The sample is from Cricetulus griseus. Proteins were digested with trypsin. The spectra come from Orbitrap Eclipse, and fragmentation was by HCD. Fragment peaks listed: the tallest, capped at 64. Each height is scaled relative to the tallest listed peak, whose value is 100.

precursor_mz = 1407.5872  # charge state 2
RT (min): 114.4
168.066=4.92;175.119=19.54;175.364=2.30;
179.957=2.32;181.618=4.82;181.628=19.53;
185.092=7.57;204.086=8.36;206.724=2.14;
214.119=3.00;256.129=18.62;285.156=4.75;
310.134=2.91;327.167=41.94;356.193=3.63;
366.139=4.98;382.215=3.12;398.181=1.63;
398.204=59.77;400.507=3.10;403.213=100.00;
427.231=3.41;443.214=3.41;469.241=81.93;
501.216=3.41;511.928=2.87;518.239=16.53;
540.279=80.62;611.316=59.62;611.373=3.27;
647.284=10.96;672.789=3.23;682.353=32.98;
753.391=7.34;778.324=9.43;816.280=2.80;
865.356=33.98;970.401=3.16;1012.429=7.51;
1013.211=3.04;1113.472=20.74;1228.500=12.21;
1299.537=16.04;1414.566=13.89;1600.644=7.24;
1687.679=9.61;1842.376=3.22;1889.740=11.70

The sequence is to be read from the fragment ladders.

The precursor sits at m/z 1407.5872 with charge 2+, so the neutral mass is 2813.160 Da.

We read the y series from the C-terminus, starting from water plus a proton (19.018):
y1 175.119: +156.101 = R
y3 403.213: +228.094 = perhaps D + L/I, or E + V, or M + P, or N + N (order unknown)
y4 518.239: +115.026 = D
y5 647.284: +129.045 = E
y6 778.324: +131.040 = M
y7 865.356: +87.032 = S
y8 1012.429: +147.073 = F
y9 1113.472: +101.043 = T
y10 1228.500: +115.028 = D
y11 1299.537: +71.037 = A
y12 1414.566: +115.029 = D
y13 1600.644: +186.078 = W
y14 1687.679: +87.035 = S
y16 1889.740: +202.061 = perhaps A + M, or D + S (order unknown)
What remains between the final y ion and the whole peptide (MH+)? 924.43 = residues not identified by this step

b ions: N-terminus first, starting mass one proton (1.007):
b2 185.092: +184.085 = perhaps P + S (order unknown)
b3 256.129: +71.037 = A
b4 327.167: +71.038 = A
b5 398.204: +71.037 = A
b6 469.241: +71.037 = A
b7 540.279: +71.038 = A
b8 611.316: +71.037 = A
b9 682.353: +71.037 = A
b10 753.391: +71.038 = A

Given the precursor mass, the b ion at 753.391 and the y ion at 1889.740 break bonds that are 172.04 apart: perhaps D + G (order unknown)

That gives {184.085}AAAAAAAA{172.04}{202.061}SWDADTFSMED{228.094}R; these steps do not settle the rest.

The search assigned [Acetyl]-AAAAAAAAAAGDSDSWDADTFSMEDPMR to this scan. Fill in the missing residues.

[Acetyl]-AA accounts for the 184.085 gap (calc. 184.085).
GD accounts for the 172.04 gap (calc. 172.048).
SD accounts for the 202.061 gap (calc. 202.059).
PM accounts for the 228.094 gap (calc. 228.093).
The whole peptide comes to 2813.154 Da, against 2813.160 measured.

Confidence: almost certain, 99%
Identified fragments:
175.119	y1
403.213	y3
518.239	y4
647.284	y5
778.324	y6
865.356	y7
1012.429	y8
1113.472	y9
1228.500	y10
1299.537	y11
1414.566	y12
1600.644	y13
1687.679	y14
1889.740	y16
185.092	b2
256.129	b3
327.167	b4
398.204	b5
469.241	b6
540.279	b7
611.316	b8
682.353	b9
753.391	b10
501.216	y4-17
214.119	internal AAA
285.156	internal AAAA